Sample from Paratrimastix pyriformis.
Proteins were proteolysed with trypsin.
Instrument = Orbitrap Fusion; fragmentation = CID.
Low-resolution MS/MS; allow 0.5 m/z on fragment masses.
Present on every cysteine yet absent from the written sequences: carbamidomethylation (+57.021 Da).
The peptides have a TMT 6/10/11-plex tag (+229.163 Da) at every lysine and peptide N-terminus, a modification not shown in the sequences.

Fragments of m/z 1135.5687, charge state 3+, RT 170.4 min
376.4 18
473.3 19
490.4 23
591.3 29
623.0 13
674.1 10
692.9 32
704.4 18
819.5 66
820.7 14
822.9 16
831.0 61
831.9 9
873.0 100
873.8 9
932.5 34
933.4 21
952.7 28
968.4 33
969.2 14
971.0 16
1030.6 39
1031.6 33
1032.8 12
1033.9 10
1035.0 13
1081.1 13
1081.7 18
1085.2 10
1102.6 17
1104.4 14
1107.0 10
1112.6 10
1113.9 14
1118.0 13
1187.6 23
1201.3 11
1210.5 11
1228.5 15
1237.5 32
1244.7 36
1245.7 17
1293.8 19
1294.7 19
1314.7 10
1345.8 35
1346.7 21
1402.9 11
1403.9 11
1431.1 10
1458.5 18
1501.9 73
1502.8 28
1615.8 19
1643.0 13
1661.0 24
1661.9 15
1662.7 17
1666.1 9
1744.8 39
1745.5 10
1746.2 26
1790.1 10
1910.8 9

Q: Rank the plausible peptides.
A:
1) QDSNFFYLTGVNEPDCWAVLDLTNK	almost certain

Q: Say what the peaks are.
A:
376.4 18 y1+
473.3 19 b2+
490.4 23 y2+
591.3 29 y3+
623.0 13 b8++
674.1 10 n/a
692.9 32 n/a
704.4 18 y4+
819.5 66 y5+
820.7 14 n/a
822.9 16 n/a
831.0 61 y12++
831.9 9 n/a
873.0 100 b13++
873.8 9 n/a
932.5 34 y6+
933.4 21 y6+ isotope
952.7 28 y14++
968.4 33 b6+
969.2 14 n/a
971.0 16 n/a
1030.6 39 y16++
1031.6 33 n/a
1032.8 12 n/a
1033.9 10 n/a
1035.0 13 n/a
1081.1 13 y17++
1081.7 18 n/a
1085.2 10 n/a
1102.6 17 y8+
1104.4 14 n/a
1107.0 10 n/a
1112.6 10 n/a
1113.9 14 n/a
1118.0 13 n/a
1187.6 23 b18++
1201.3 11 n/a
1210.5 11 n/a
1228.5 15 n/a
1237.5 32 b19++
1244.7 36 b8+
1245.7 17 b8+ isotope
1293.8 19 b20++
1294.7 19 n/a
1314.7 10 n/a
1345.8 35 b9+
1346.7 21 b9+ isotope
1402.9 11 b10+
1403.9 11 b10+ isotope
1431.1 10 n/a
1458.5 18 n/a
1501.9 73 b11+
1502.8 28 b11+ isotope
1615.8 19 b12+
1643.0 13 n/a
1661.0 24 y12+
1661.9 15 y12+ isotope
1662.7 17 n/a
1666.1 9 n/a
1744.8 39 b13+
1745.5 10 n/a
1746.2 26 n/a
1790.1 10 y13+
1910.8 9 n/a

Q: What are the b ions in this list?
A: b2, b6, b8, b9, b10, b11, b12, b13, b18, b19 and b20.